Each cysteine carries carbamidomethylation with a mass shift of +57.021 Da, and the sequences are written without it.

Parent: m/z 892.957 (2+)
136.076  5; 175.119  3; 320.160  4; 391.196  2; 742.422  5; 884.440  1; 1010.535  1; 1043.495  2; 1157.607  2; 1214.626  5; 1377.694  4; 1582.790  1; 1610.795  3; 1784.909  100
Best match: GVYAYGFERPSAIQAR
Conf.: highly likely
Mods: none
Monoisotopic mass: 1783.9006 Da
Intensity explained: 99%
Source protein: ATP-dependent RNA helicase eIF4A (BJF96_g2161, A0A2J8CBQ1)
Residues: 38-53
Neutral mass: 1783.899 Da
Fragment matches:
1784.909: prec
742.422: y7
1214.626: y11-NH3
136.076: Y immonium
320.160: b3
1377.694: y12-NH3
175.119: y1
1610.795: b15
391.196: b4
1043.495: b9
1157.607: y10-NH3
884.440: prec-NH3(2+)
1010.535: y9-NH3

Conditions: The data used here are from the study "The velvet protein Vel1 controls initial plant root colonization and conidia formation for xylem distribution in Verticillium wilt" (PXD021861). Sample organism: Verticillium dahliae JR2. Sample conditions: strain: JR2; material: mycelium; medium: potato dextrose medium; time: 72 h growth; extract: GFP-Trap affinity pull-down. Proteolysis: trypsin. The instrument in this experiment was Q Exactive HF. Fragments with a clear isotope pattern were recalculated as singly charged ions.